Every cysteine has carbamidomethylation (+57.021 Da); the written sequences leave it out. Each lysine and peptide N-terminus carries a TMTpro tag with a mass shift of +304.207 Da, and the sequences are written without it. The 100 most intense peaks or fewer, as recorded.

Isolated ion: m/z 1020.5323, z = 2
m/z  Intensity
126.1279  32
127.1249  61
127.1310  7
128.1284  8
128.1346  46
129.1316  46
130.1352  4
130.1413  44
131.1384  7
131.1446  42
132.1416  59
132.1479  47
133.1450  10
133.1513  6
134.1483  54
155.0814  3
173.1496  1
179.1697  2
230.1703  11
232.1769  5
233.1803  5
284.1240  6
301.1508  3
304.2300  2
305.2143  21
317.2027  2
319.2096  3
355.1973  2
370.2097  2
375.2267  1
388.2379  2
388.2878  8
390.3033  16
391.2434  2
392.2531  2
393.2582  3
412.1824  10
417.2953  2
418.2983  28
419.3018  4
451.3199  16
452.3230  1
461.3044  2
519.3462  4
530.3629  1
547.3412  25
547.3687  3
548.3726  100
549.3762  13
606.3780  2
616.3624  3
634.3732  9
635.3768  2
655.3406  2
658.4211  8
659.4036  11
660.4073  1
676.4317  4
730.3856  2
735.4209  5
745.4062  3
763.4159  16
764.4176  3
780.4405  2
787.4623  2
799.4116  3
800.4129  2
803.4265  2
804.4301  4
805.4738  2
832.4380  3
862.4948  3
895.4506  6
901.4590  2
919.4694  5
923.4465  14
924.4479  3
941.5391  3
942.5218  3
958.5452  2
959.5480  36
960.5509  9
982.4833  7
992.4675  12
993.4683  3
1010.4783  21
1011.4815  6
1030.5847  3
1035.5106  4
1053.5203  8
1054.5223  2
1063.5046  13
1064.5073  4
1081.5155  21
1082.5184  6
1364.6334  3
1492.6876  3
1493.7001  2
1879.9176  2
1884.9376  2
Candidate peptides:
#1 LESECSAPGEQPK: 0.99
Share of listed intensity explained: 91% | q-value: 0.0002 | Order taken from the database: none
Fragment ions:
- reporter, 126.1279
- reporter, 127.1249
- reporter, 127.1310
- reporter, 128.1284
- reporter, 128.1346
- reporter, 129.1316
- reporter, 130.1352
- reporter, 130.1413
- reporter, 131.1384
- reporter, 131.1446
- reporter, 132.1416
- reporter, 132.1479
- reporter, 133.1450
- reporter, 133.1513
- reporter, 134.1483
- internal PG, 155.0814
- internal PGE, 284.1240
- tag ion, 305.2143
- a1, 390.3033
- internal PGEQ, 412.1824
- b1, 418.2983
- b1+i, 419.3018
- y1, 451.3199
- y1+i, 452.3230
- a2, 519.3462
- y2-H2O, 530.3629
- b2, 547.3412
- y2, 548.3726
- y2+i, 549.3762
- a3, 606.3780
- b3-H2O, 616.3624
- b3, 634.3732
- b3+i, 635.3768
- y3-H2O, 658.4211
- y3-NH3, 659.4036
- y3-NH3+i, 660.4073
- y3, 676.4317
- a4, 735.4209
- b4-H2O, 745.4062
- b4, 763.4159
- b4+i, 764.4176
- y4-H2O, 787.4623
- y4, 805.4738
- y5, 862.4948
- a5, 895.4506
- b5, 923.4465
- b5+i, 924.4479
- y6-H2O, 941.5391
- y6-NH3, 942.5218
- y6, 959.5480
- y6+i, 960.5509
- a6, 982.4833
- b6-H2O, 992.4675
- b6-H2O+i, 993.4683
- b6, 1010.4783
- b6+i, 1011.4815
- y7, 1030.5847
- a7, 1053.5203
- a7+i, 1054.5223
- b7-H2O, 1063.5046
- b7-H2O+i, 1064.5073
- b7, 1081.5155
- b7+i, 1082.5184
- b10, 1364.6334
- b11, 1492.6876
- b11+i, 1493.7001

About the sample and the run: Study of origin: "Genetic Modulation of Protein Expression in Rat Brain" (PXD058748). Biological source: Rattus norvegicus. Sample details: material: whole brain. The sample was digested using trypsin. The measurements used Orbitrap Fusion as the mass spectrometer and HCD for fragmentation.